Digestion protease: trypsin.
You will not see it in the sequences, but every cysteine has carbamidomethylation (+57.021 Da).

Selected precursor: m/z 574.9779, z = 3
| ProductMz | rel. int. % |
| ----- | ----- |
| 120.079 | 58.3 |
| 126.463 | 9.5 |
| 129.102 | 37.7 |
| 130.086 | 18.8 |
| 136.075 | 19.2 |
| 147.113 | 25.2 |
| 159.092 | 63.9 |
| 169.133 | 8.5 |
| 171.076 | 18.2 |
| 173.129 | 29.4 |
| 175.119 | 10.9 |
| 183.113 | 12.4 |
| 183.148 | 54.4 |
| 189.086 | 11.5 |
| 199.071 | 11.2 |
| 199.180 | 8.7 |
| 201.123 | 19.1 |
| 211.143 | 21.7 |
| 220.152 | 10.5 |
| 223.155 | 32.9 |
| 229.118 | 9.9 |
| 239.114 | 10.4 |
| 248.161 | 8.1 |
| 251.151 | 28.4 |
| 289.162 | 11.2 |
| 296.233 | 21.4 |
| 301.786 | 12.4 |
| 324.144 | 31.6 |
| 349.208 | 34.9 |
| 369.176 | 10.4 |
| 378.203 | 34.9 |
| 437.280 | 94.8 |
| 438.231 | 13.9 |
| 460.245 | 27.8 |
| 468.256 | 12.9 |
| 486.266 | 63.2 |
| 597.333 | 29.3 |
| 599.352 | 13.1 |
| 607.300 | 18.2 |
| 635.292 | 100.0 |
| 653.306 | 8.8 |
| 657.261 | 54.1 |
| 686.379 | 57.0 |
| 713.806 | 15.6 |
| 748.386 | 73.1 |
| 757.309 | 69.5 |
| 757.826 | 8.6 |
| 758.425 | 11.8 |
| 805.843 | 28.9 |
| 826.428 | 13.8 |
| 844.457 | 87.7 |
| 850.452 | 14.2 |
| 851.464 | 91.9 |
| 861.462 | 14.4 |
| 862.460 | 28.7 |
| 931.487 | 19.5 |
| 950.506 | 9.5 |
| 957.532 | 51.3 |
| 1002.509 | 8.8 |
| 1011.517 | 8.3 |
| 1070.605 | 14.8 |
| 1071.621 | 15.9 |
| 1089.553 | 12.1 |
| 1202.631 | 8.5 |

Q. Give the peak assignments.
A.
mz,ion
147.113,y1
248.161,y2
349.208,y3
486.266,y4
599.352,y5
686.379,y6
844.457,y8
957.532,y9
1070.605,y10
653.306,b5
129.102,y1-H2O
130.086,y1-NH3
468.256,y4-H2O
826.428,y8-H2O
199.071,b2-H2O
635.292,b5-H2O
748.386,b6-H2O
861.462,b7-H2O
189.086,a2
159.092,imm. W

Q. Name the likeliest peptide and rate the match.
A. ESLWHILSASIHTTK [0.99]

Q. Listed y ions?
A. y1, y2, y3, y4, y5, y6, y8, y9 and y10.

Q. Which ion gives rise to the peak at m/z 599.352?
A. The peak at m/z 599.352 is y5: the last 5 residues (IHTTK), charge 1+.

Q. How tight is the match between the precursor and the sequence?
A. Referenced to the computed m/z of 574.9773, the error is +1.0 ppm.

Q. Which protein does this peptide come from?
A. Peptide hydrolase (SMACR_04453, A0A8S9A121), residues 343 to 357.